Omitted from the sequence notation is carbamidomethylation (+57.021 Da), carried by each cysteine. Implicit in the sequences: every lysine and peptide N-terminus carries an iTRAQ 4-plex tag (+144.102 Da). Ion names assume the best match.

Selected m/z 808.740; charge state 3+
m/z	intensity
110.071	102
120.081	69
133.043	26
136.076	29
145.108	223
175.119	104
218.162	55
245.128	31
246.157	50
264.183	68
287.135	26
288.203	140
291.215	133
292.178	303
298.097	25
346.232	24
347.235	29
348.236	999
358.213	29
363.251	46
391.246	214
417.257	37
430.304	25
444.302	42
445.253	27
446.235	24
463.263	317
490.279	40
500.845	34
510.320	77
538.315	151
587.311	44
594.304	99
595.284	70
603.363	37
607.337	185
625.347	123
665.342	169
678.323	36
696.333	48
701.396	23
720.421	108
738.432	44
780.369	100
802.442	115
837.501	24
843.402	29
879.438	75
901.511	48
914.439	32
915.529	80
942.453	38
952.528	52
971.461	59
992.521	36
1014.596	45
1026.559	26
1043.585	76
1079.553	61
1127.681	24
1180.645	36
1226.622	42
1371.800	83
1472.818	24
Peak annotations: 110.071: H immonium; 120.081: F immonium; 133.043: C(cam) immonium; 136.076: Y immonium; 145.108: intact tag; 175.119: y1; 287.135: y2-17; 595.284: b4; 678.323: b5-18; 696.333: b5; 701.396: y6; 802.442: y7; 843.402: b6; 914.439: b7; 915.529: y8; 971.461: b8; 1026.559: y9-17; 1043.585: y9; 1180.645: y10
Candidate peptides:
1. YATDTFAGLCHQLTNALVER (prob. 99%)
Molecular formula: C103[13C]3H166N29[15N]O33S; Calculated mass: 2423.2025 Da; Order not fixed by the main ion series: Y1-D4, L9-C10, N15-E19

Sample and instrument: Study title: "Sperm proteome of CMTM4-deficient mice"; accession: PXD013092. Sample origin: Mus musculus. Recorded for this sample: material: sperm; itraq mix: Cmtm4 knockout and wild type. Digestion enzyme: trypsin. The measurements were made on Q Exactive.